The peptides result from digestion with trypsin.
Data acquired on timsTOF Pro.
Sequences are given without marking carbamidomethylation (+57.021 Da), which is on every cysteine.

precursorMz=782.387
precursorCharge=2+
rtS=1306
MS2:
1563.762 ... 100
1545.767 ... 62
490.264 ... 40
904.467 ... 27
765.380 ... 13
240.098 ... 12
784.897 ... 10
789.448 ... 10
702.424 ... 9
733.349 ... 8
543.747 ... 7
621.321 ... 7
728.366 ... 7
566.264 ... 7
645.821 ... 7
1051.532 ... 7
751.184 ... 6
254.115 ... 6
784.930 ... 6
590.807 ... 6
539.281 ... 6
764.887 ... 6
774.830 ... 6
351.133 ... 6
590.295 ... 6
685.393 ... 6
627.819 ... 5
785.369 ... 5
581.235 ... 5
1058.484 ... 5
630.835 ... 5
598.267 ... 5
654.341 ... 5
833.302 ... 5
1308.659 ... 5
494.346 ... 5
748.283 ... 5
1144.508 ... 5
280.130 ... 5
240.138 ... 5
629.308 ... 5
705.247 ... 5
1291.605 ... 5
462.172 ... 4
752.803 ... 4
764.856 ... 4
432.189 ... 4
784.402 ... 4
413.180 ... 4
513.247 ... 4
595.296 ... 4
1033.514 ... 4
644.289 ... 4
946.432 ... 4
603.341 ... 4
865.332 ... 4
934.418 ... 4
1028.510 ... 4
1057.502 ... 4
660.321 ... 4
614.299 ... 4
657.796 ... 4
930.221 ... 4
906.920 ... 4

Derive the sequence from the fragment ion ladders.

Precursor m/z 782.387, charge 2+, neutral mass 1562.759 Da.

y-ion series, C-terminus onward, starting at 19.018 (water plus a proton):
y(n) 490.264: +471.246 = unidentified residues
y(n) 603.341: +113.077 = L/I
y(n) 702.424: +99.083 = V
y(n) 789.448: +87.024 = S
y(n) 904.467: +115.019 = perhaps D
y(n) 1051.532: +147.065 = F
Gap from the last y ion to MH+: 512.23 = unidentified residues

b ladder, read from the N-terminal end, beginning with a proton (1.007):
b(n) 513.247: +512.240 = unidentified residues
b(n) 660.321: +147.074 = F

What the steps support is (512.240 Da)F(115.019 Da)SVL(471.246 Da); they leave the rest open. L stands for leucine or isoleucine, which have the same mass.

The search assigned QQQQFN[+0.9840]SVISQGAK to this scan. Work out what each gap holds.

Gap 512.240 -> QQQQ (512.234)
Gap 115.019 -> N[+0.9840] (115.027)
Gap 471.246 -> SQGAK (471.244)
The peptide's calculated mass is 1562.769 Da.

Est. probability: 0.90
Fragment annotation: 490.264 y5, 603.341 y6 +I, 702.424 y7 +V, 789.448 y8 +S, 904.467 y9 +N[+0.9840], 1051.532 y10 +F, 590.295 y11 2+ +Q, 654.341 y12 2+ +Q, 513.247 b4, 660.321 b5 +F, 685.393 y7-NH3, 1033.514 y10-H2O, 645.821 y12-NH3 2+, 240.098 b2-NH3, 1057.502 b9-NH3, 1144.508 b10-NH3